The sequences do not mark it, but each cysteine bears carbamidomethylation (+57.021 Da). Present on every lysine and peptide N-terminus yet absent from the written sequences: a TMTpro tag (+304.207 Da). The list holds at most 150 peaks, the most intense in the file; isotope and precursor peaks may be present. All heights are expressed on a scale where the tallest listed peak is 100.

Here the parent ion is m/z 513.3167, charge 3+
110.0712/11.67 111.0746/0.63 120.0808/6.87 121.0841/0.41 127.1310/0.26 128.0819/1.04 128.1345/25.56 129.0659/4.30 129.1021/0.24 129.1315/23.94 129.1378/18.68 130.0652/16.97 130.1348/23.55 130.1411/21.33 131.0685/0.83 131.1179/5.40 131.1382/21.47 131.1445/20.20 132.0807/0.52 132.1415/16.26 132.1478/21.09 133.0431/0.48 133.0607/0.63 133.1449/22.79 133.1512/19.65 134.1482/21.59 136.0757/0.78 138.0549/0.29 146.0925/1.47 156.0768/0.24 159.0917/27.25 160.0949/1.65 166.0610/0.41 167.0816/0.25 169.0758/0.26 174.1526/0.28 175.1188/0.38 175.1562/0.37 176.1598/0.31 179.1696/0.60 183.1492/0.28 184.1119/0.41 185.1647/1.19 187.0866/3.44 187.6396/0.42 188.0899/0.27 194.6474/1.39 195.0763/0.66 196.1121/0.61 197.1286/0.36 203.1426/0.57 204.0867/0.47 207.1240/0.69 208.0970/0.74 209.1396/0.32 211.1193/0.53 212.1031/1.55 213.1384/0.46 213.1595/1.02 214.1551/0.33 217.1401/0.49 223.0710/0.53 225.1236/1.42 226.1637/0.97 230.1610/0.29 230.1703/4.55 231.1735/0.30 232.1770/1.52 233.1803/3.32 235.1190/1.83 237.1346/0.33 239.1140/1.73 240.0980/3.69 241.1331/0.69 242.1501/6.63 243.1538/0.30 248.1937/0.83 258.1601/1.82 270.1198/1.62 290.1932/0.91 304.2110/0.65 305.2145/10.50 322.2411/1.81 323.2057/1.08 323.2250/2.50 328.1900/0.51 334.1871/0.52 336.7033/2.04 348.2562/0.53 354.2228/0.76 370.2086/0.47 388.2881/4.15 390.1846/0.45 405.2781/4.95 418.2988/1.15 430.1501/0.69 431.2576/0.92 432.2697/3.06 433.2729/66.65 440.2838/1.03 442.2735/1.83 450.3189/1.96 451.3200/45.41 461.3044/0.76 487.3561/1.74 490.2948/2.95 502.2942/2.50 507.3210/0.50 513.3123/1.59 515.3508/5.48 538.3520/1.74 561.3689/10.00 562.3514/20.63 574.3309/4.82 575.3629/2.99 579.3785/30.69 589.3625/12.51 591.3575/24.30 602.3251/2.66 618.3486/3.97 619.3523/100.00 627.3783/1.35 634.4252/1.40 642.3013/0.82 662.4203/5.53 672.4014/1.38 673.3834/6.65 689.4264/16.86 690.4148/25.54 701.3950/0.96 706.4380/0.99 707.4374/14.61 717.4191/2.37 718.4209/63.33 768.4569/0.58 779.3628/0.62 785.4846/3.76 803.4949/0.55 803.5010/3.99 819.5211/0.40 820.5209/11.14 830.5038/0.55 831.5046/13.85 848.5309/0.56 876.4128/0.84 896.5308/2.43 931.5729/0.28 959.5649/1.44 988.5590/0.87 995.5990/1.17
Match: QWVLQQK
Reliability: firm
Molecular formula: C59[13C]14H118N14[15N]4O17
Theoretical neutral mass: 1536.9273 Da
Precursor mass error: +0.6 ppm
Intensity explained: 77%
Measured neutral mass: 1536.928 Da
Identified fragments: 451.3200: y1; 226.1637: y1^2; 579.3785: y2; 290.1932: y2^2; 707.4374: y3; 354.2228: y3^2; 820.5209: y4; 433.2729: b1; 619.3523: b2; 718.4209: b3; 831.5046: b4; 959.5649: b5; 561.3689: y2-H2O; 562.3514: y2-NH3; 689.4264: y3-H2O; 803.5010: y4-NH3; 602.3251: b2-NH3; 701.3950: b3-NH3; 405.2781: a1; 591.3575: a2; 931.5729: a5; 185.1647: internal-VL-CO; 213.1595: internal-VL; 214.1551: internal-LQ-CO; 242.1501: internal-LQ; 370.2086: internal-LQQ; 159.0917: imm. W; 305.2145: whole tag; 127.1310: tag reporter; 128.1345: tag reporter; 129.1315: tag reporter; 129.1378: tag reporter; 130.1348: tag reporter; 130.1411: tag reporter; 131.1382: tag reporter; 131.1445: tag reporter; 132.1415: tag reporter; 132.1478: tag reporter; 133.1449: tag reporter; 133.1512: tag reporter; 134.1482: tag reporter; 160.0949: imm. W iso1; 243.1538: internal-LQ iso1

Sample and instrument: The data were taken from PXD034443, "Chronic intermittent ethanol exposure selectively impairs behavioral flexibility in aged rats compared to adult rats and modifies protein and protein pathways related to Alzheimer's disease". Species: Rattus norvegicus. Protein digestion was performed with trypsin. The experiment used Q Exactive HF as its mass spectrometer.